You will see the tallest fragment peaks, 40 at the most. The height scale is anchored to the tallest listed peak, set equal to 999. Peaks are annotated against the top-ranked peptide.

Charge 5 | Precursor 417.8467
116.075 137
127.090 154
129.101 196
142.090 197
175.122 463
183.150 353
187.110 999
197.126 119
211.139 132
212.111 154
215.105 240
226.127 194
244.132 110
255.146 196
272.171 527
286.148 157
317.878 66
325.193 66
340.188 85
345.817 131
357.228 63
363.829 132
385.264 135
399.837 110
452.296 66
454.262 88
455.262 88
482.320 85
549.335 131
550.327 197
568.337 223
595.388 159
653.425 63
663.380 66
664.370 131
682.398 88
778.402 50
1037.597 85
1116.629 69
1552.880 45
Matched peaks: y1 175.122 | y2 272.171 | y5 595.388 | b2 215.105 | y2-NH3 255.146 | a2 187.110
Sequence: DVAAPIDKLPNIKDLPLPR, 0.60; alternatively anything else, 0.40
Precursor neutral mass: 2084.197 Da

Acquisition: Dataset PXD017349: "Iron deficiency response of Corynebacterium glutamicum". Sample: Corynebacterium glutamicum ATCC 13032. Experimental condition: strain: ATCC 13032; genotype: wild type; material: cells; medium: glucose minimal medium; time: late exponential phase; treatment: regular iron; dose: 36 µM iron. The protease here was trypsin. What were the spectra measured on? TripleTOF 6600.